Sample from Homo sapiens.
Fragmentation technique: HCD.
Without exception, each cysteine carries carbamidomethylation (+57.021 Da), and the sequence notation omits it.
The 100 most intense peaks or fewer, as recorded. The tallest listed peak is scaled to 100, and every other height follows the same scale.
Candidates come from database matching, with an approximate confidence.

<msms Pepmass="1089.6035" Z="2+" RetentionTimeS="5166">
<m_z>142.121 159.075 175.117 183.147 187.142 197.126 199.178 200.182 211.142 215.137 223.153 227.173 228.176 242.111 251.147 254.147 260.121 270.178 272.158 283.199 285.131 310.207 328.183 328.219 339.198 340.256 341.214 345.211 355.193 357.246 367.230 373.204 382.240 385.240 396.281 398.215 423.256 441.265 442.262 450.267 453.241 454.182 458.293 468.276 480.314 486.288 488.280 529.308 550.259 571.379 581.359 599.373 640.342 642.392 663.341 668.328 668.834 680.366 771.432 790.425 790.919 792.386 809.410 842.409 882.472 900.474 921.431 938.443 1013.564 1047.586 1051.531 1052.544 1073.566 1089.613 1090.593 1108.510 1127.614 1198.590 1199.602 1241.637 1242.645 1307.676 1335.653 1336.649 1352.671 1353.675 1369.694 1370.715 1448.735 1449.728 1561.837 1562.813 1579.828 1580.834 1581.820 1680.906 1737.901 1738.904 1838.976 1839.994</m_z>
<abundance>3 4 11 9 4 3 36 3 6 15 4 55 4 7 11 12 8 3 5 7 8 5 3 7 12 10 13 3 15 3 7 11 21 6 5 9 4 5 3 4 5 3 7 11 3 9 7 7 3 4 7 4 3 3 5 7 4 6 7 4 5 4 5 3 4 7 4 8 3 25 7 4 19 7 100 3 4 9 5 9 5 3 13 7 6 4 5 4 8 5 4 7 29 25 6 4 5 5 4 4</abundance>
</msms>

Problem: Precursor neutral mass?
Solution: That works out to 2177.192 Da: (m/z − 1.00728) × 2.

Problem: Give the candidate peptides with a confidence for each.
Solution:
1) LLLTGTPLQNNLEELFHLL, probable

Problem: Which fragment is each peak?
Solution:
227.17: b(2)
199.18: a(2)
1579.83: y(13)
1580.83: y(13) 13C
382.24: y(3)
339.20: internal PLQ
254.15: internal LTG-18
373.20: internal LTGT
340.26: b(3)
398.22: internal LFH
1241.64: y(10)
260.12: internal TGT
529.31: y(4)
581.36: b(6)-18
771.43: y(6)
1562.81: y(13)-17
900.47: y(7)
328.22: internal LLT
242.11: internal TGT-18
385.24: internal LLTG
680.37: internal PLQNNL
1352.67: y(11)-17
453.24: internal PLQN
272.16: internal LTG
1242.65: y(10) 13C
1737.90: y(15)
1738.90: y(15) 13C
310.21: internal LLT-18
1369.69: y(11)
1353.68: y(11)-17 13C
790.43: y(13)^2
1127.61: y(9)
571.38: a(6)
599.37: b(6)
1561.84: y(13)-18
882.47: y(7)-18
228.18: b(2) 13C
200.18: a(2) 13C
1013.56: y(8)
480.31: b(5)-18
642.39: y(5)

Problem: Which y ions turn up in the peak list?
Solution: y3, y4, y5, y6, y7, y8, y9, y10, y11, y13 and y15.

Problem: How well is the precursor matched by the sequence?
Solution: Using the theoretical m/z of 1089.6121, one obtains an error of -7.9 ppm.

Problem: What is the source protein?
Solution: Chromodomain-helicase-DNA-binding protein 5 (CHD5, Q8TDI0), residues 872 to 890 (not unique: other genes encoding it, 2).